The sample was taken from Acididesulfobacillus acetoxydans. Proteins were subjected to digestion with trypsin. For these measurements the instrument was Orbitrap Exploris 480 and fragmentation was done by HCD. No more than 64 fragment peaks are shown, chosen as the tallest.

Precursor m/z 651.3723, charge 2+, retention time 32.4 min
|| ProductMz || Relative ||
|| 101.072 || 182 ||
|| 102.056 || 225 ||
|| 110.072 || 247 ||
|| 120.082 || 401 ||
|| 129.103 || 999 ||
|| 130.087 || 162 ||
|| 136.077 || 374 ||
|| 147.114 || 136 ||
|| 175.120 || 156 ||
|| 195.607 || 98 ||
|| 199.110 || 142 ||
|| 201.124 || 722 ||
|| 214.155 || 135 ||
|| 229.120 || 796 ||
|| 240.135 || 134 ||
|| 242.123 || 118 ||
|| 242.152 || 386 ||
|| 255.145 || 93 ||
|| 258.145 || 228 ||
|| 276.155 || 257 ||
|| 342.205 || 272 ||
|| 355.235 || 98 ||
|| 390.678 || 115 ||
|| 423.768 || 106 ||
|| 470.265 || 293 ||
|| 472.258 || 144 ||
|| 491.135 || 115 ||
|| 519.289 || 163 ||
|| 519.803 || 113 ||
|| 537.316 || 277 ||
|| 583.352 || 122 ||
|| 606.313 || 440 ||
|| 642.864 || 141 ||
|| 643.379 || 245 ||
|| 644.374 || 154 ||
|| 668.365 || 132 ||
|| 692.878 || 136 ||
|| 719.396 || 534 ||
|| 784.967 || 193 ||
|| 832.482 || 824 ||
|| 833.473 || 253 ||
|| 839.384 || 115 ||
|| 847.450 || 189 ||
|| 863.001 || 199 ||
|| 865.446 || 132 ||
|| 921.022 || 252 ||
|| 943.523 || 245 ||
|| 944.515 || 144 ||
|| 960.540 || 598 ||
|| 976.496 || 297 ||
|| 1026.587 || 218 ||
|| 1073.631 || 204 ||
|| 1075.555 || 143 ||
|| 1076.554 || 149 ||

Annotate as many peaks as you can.
* 129.103 = y1-H2O
* 832.482 = y7
* 229.120 = b2
* 201.124 = a2
* 960.540 = y8
* 719.396 = y6
* 606.313 = y5
* 242.152 = LQ internal
* 470.265 = b4
* 537.316 = y9(2+)
* 342.205 = b3
* 276.155 = y2
* 943.523 = y8-NH3
* 258.145 = y2-H2O
* 102.056 = imm. E
* 1026.587 = b9
* 1073.631 = y9
* 101.072 = imm. Q
* 130.087 = y1-NH3
* 472.258 = y8-NH3(2+)
* 642.864 = prec-NH3(2+)
* 147.114 = y1
* 214.155 = LQ-CO internal
* 583.352 = b5
* 355.235 = LLQ internal

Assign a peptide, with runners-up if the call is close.
DLLQIISKDEK 0.99

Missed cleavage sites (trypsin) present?
1 skipped, after K8.

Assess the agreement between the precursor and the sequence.
The calculated m/z comes out at 651.3692, for an error of +4.8 ppm.

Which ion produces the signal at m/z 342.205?
The m/z 342.205 peak is b3, meaning the first 3 residues (DLL), charge 1+.

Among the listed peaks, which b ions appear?
b2, b3, b4, b5 and b9.